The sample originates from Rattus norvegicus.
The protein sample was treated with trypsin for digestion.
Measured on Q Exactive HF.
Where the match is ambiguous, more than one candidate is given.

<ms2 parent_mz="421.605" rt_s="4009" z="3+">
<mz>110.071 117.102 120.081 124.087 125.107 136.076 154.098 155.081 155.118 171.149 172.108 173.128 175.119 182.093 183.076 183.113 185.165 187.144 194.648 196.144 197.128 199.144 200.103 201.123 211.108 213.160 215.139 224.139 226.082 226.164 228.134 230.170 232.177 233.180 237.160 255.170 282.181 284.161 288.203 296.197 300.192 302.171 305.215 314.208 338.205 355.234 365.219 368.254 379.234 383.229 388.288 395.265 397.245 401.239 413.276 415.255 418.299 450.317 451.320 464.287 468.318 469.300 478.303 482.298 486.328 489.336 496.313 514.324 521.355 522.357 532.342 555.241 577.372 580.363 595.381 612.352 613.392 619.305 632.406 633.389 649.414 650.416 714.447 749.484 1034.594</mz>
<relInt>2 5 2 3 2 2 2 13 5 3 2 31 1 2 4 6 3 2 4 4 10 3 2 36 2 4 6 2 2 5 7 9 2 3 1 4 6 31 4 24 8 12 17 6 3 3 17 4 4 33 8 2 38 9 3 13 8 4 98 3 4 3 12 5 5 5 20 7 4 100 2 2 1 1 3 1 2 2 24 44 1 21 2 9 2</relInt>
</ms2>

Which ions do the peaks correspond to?
y1+ (451.32) | y1++ (226.16) | y2+ (522.36) | y3+ (650.42) | y4+ (749.48) | b2+ (201.12) | b3+ (314.21) | b4+ (415.26) | b5+ (514.32) | b6+ (613.39) | y3-H2O+ (632.41) | y3-NH3+ (633.39) | b2-H2O+ (183.11) | b3-H2O+ (296.20) | b4-H2O+ (397.25) | b5-H2O+ (496.31) | b6-H2O+ (595.38) | a2+ (173.13) | a5+ (486.33) | internal VV-CO (171.15) | internal QA-CO (172.11) | internal IT-CO (187.14) | internal IT-H2O (197.13) | internal VV (199.14) | internal QA (200.10) | internal IT (215.14) | internal VQ (228.13) | internal TVV-H2O (282.18) | internal SIT-H2O (284.16) | internal TVV (300.19) | internal SIT (302.17) | internal SITV (401.24) | internal ITVV (413.28) | tag ion (305.22)

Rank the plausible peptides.
1. LSITVVQAK(tmtpro), probability 99%

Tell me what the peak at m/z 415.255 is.
The annotation at m/z 415.255 is b4+, which stands for the first 4 residues (LSIT), charge 1+.

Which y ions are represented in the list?
y1, y2, y3 and y4.

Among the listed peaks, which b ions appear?
b2, b3, b4, b5 and b6.